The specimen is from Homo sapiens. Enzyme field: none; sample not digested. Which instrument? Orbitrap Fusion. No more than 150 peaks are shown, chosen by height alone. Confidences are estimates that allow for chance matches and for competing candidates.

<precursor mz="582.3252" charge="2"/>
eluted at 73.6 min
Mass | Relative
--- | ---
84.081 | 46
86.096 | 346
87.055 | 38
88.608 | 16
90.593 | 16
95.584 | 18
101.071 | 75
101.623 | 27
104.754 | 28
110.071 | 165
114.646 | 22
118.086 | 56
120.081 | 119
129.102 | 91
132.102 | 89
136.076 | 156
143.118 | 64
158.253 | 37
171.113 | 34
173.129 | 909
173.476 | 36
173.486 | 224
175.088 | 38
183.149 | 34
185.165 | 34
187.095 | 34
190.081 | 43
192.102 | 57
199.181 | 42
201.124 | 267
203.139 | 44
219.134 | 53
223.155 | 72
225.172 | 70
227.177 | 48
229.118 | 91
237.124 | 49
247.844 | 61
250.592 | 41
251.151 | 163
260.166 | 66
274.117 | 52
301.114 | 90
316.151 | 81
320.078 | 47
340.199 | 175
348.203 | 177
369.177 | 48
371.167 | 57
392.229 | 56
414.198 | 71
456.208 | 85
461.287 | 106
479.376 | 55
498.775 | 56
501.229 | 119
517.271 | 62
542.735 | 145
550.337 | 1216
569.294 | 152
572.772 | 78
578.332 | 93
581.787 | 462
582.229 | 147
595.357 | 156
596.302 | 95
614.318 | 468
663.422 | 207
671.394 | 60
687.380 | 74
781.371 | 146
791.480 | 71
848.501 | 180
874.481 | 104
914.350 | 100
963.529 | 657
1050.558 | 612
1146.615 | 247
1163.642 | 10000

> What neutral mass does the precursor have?
Multiplying (m/z − 1.00728) by 2 gives a neutral mass of 1162.636 Da.

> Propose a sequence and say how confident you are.
SLDGQIPLHLA - confident

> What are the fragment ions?
86.10: imm L/I | 101.07: imm Q | 110.07: imm H | 173.13: a2 | 201.12: b2 | 203.14: y2 | 301.11: int. DGQ | 316.15: b3 | 340.20: y3 | 348.20: int. PLH | 414.20: int. LDGQ | 461.29: int. IPLH | 501.23: b5 | 550.34: y5 | 596.30: b6-H2O | 614.32: b6 | 663.42: y6 | 791.48: y7 | 848.50: y8 | 963.53: y9 | 1163.64: precursor

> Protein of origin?
Caskin-2 (CASKIN2, Q8WXE0), residues 112 to 122.